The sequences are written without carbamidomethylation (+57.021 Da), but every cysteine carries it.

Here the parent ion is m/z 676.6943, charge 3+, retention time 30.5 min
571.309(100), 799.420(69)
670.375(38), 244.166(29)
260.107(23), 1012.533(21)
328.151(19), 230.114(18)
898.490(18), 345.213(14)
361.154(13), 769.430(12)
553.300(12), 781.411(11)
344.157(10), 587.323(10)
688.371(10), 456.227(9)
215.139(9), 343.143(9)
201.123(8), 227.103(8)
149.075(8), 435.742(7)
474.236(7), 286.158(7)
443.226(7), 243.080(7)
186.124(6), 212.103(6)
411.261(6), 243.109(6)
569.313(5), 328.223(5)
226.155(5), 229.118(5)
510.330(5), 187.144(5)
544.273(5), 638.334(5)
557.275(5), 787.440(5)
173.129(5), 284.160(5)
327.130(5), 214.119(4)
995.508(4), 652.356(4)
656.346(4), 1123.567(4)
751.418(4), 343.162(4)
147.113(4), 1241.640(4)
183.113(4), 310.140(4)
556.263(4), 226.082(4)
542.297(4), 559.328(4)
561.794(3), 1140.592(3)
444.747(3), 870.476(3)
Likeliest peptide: MQTLLTVTQNVEVPETPK
Conf.: 99%
Alternatives: none
Share of listed intensity explained: 89%
Backbone bonds with an ion: 15 of 17
Measured neutral mass: 2027.061 Da
Interpreted peaks:
147.113: y1
173.129: internal TV-CO
183.113: internal TV-H2O
186.124: internal NV-CO
187.144: internal TL-CO
201.123: internal TV
212.103: internal QT-H2O
214.119: internal NV
215.139: internal TL
226.155: y2-H2O
227.103: internal PE
229.118: y4-NH3^2
230.114: internal QT
243.080: b2-NH3
243.109: internal QN
244.166: y2
260.107: b2
286.158: y5^2
310.140: internal PET-H2O
328.151: internal PET
328.223: internal TLL
343.143: b3-H2O
343.162: internal NVE
344.157: internal TQN
345.213: y3
361.154: b3
443.226: internal VTQN
456.227: b4-H2O
474.236: b4
553.300: y5-H2O
559.328: a5
561.794: y10-H2O^2
569.313: b5-H2O
571.309: y5
587.323: b5
670.375: y6
688.371: b6
769.430: b7-H2O
781.411: y7-H2O
787.440: b7
799.420: y7
870.476: b8-H2O
898.490: y8
995.508: y9-NH3
1012.533: y9
1123.567: y10-NH3
1140.592: y10
1241.640: y11

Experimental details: The specimen is from Homo sapiens. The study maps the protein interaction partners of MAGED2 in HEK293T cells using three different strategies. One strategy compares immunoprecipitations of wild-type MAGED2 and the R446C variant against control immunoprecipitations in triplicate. Conditions of this sample: strain: HEK293T; material: cells; treatment: MAGED2 wild type bait; genotype: MAGED2 wild type. The peptide ions were fragmented by HCD.